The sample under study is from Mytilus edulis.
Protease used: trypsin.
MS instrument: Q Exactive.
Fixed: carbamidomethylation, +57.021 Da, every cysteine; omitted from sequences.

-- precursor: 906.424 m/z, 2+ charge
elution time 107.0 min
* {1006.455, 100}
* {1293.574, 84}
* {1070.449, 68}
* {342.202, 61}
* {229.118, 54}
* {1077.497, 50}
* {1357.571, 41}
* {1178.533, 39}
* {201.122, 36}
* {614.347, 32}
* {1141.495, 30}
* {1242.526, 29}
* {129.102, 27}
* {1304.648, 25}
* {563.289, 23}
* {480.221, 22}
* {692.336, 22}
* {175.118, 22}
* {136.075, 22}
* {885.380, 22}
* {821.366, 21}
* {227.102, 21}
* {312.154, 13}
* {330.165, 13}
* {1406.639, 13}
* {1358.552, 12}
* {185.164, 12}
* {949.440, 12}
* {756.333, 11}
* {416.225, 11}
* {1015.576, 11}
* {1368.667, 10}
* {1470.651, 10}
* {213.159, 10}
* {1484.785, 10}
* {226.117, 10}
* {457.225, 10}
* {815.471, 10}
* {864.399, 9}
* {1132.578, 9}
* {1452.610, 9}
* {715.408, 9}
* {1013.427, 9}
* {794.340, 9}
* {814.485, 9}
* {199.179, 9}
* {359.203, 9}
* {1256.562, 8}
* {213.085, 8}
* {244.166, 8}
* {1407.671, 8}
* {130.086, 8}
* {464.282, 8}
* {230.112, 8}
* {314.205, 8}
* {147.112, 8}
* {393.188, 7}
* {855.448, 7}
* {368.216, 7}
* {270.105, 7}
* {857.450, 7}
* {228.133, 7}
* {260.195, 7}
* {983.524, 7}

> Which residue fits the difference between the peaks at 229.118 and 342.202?
Here the gap is 113.084, a match for leucine or isoleucine (L/I) with its residue mass of 113.084.

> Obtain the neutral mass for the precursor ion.
Subtract 1.00728 from the m/z and multiply the result by 2: 1810.833 Da.

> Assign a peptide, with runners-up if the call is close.
LDILDTAGQEEFSAM[Oxidation]R
Confidence in the match: almost certain, 99%

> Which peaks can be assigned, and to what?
[(175.118, "y1 +R"), (393.188, "y3 +AM[Oxidation]"), (480.221, "y4 +S"), (756.333, "y6 +EF"), (885.380, "y7 +E"), (1013.427, "y8 +Q"), (1070.449, "y9 +G"), (1141.495, "y10 +A"), (1242.526, "y11 +T"), (1357.571, "y12 +D"), (1470.651, "y13 +L"), (229.118, "b2 +LD"), (342.202, "b3 +I"), (416.225, "y4-CH4SO"), (563.289, "y5-CH4SO"), (692.336, "y6-CH4SO"), (949.440, "y8-CH4SO"), (1006.455, "y9-CH4SO"), (1077.497, "y10-CH4SO"), (1178.533, "y11-CH4SO"), (1293.574, "y12-CH4SO"), (201.122, "a2"), (314.205, "a3"), (230.112, "int. TAG"), (312.154, "int. LDT-H2O"), (330.165, "int. LDT"), (457.225, "int. DILD")]